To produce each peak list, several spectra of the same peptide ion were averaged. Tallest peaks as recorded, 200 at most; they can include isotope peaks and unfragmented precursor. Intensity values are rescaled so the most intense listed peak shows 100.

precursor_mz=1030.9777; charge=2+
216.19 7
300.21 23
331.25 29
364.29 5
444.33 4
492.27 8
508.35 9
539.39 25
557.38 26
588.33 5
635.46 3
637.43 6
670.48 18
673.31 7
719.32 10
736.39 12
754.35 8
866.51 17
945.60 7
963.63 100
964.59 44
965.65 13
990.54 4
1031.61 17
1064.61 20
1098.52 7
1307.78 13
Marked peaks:
- y3 +PSK, 331.25
- y5 +EP, 557.38
- y6 +I, 670.48
- y8 +PV, 866.51
- y9 +P, 963.63
- y10 +T, 1064.61
- y12 +EN, 1307.78
- b6, 754.35
- b9 +ENT, 1098.52
- y2-18, 216.19
- y5-18, 539.39
- y9-18, 945.60
- b6-18, 736.39
- a3, 364.29
- y9 13C, 964.59
Interpretation: EDFTNM(ox)ENTPPVIEPPSK (0.90)
Calculated mass: 2059.9408 Da
Stretches of unproven order: E1-M6, E7-N8, P11-V12, E14-P15, P16-K18

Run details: Organism of origin: Zea mays. Precursor fragmentation: HCD. Fragments were measured at unit resolution, so match them within 0.5 m/z.